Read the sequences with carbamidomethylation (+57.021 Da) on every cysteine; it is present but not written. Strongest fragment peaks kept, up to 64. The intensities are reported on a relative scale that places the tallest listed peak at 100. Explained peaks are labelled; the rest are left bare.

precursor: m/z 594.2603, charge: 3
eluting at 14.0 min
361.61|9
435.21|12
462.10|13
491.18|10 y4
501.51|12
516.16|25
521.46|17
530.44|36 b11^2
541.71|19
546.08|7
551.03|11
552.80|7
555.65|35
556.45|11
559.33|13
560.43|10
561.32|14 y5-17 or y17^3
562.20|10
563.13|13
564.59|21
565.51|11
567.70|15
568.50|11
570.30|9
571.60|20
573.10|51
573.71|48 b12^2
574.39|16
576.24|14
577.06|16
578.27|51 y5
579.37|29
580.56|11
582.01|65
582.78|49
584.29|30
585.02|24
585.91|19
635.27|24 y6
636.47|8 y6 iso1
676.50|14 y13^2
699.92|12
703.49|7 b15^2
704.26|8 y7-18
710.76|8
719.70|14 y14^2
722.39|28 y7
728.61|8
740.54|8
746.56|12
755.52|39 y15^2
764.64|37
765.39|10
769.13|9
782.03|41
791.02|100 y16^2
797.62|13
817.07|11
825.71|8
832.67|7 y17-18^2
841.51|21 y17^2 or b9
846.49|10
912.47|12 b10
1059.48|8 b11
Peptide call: VTAASGHCGAFSGSDSNR
Match probability: 0.99
Runners-up: none
PTMs: only the fixed ones
Formula: C70H109N25O28S
Error: -0.2 ppm
Share of listed intensity explained: 35%
Precursor neutral mass: 1779.759 Da

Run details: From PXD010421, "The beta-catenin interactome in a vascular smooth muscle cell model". organism=Rattus norvegicus. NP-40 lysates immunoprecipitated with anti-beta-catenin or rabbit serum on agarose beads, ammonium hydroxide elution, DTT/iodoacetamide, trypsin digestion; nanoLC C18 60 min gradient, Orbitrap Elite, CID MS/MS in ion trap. Experimental condition: strain: A10 (ATCC CRL-1476); material: aortic vascular smooth muscle cells; medium: high glucose DMEM with 10% fetal bovine serum; treatment: anti-beta-catenin antibody pull-down; extract: immunoprecipitate eluate. The proteins were cleaved with trypsin. Instrument: LTQ Orbitrap Elite; fragmentation: CID. The fragment scans are low resolution (about ±0.5 m/z).